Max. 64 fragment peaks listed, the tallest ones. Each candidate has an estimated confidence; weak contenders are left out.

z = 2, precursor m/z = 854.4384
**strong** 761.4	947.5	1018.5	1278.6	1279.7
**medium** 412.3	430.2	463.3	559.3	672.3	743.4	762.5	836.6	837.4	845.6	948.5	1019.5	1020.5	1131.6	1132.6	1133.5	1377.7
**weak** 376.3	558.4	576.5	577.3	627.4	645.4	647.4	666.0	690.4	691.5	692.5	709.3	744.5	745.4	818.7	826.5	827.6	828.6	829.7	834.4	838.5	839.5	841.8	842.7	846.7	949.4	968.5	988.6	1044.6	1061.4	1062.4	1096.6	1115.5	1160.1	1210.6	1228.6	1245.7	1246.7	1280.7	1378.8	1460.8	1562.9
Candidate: SN[+0.9840]GAVFLAWNAISGATK
How sure: probable, 95%
Modifications: deamidation on N2
Molecular formula: C77H118N20O24
Mass error: -0.3 ppm
Share of listed intensity explained: 72%
Backbone bonds with an ion: 11 of 16
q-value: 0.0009
Observed mass: 1706.862 Da
Fragment matches: {"376.3": "y4", "412.3": "b5-18", "430.2": "b5", "463.3": "y5", "558.4": "y6-18", "559.3": "y6-17 or b6-18", "576.5": "y6", "577.3": "b6", "647.4": "y7", "672.3": "b7-18", "690.4": "b7", "743.4": "b8-18", "744.5": "b8-18 iso1", "761.4": "y8", "762.5": "y8 iso1", "845.6": "precursor-18^2", "947.5": "y9", "948.5": "y9 iso1", "1018.5": "y10", "1019.5": "y10 iso1", "1044.6": "b10-17", "1061.4": "b10", "1062.4": "b10 iso1", "1115.5": "b11-17", "1131.6": "y11", "1228.6": "b12-17", "1245.7": "b12", "1246.7": "b12 iso1", "1278.6": "y12", "1279.7": "y12 iso1", "1377.7": "y13", "1378.8": "y13 iso1", "1460.8": "b15"}

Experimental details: Species listed for the study: Bathymodiolus thermophilus and Bathymodiolus azoricus. Sample conditions: material: gill tissue. Peptides were generated by digestion with trypsin. MS2 resolution: low (0.5 m/z tolerance).